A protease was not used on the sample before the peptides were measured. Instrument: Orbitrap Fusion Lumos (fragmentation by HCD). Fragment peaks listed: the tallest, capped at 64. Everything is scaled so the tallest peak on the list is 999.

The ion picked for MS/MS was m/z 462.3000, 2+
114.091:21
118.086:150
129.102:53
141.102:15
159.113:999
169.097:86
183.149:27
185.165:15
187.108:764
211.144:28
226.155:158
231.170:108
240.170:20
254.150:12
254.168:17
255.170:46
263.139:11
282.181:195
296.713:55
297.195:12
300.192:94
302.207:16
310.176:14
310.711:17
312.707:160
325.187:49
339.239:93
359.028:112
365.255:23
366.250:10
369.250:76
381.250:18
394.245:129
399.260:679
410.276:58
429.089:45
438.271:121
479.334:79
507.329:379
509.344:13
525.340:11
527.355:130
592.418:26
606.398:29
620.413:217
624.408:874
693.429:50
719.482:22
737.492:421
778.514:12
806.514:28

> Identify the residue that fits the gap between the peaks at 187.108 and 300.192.
The interval measures 113.084 and matches leucine or isoleucine (L/I), residue mass 113.084.

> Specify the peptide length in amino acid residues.
The peptide is 9 residues long.

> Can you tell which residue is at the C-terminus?
V = valine.

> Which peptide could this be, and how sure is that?
SVLPKPALV
ID confidence: 99%
Other possibilities: -

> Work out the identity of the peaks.
a2 = 159.113, y6 = 624.408, b2 = 187.108, y4 = 399.260, y7 = 737.492, b5-H2O = 507.329, b3-H2O = 282.181, y6++ = 312.707, int PK = 226.155, y1 = 118.086, y5 = 527.355, int PKPA = 394.245, y2 = 231.170, b3 = 300.192, int LPK = 339.239, b2-H2O = 169.097, y7++ = 369.250, int KPAL = 410.276, b7 = 693.429, b8 = 806.514, int LP = 211.144, int LP-CO = 183.149, y4-H2O = 381.250, b5-H2O++ = 254.168, y3 = 302.207, a8 = 778.514, b5 = 525.340